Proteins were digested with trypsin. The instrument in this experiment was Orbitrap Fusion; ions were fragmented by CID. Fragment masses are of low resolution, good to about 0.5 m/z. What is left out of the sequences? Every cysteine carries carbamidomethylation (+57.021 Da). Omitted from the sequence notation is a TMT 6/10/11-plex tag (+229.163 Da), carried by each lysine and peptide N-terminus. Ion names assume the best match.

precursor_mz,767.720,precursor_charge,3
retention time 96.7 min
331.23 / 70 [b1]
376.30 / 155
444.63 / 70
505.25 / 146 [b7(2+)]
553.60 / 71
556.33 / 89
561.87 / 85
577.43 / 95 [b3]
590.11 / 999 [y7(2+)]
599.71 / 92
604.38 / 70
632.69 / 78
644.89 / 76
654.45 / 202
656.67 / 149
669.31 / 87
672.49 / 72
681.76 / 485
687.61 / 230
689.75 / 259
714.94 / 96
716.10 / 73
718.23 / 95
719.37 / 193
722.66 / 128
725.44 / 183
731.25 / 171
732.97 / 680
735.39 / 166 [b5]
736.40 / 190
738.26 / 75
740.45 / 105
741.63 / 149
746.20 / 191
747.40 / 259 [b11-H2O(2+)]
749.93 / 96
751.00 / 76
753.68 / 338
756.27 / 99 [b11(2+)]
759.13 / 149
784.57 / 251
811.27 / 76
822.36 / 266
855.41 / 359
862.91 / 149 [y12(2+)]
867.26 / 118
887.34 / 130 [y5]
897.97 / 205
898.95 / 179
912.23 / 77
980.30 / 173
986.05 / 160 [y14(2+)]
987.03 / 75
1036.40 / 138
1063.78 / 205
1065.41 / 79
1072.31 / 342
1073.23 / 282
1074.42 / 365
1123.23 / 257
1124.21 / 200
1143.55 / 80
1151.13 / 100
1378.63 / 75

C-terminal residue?
Arginine, i.e. R.

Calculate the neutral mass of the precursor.
2300.138 Da = 3 × (m/z − 1.00728).

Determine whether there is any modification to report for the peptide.
No modification to report.

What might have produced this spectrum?
TFVGTCLDMCPEKER - very high, 99%

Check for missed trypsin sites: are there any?
It contains 1, located after K13.

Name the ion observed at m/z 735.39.
Ion: b5. m/z: 735.39. Corresponds to the first 5 residues (TFVGT), charge 1+.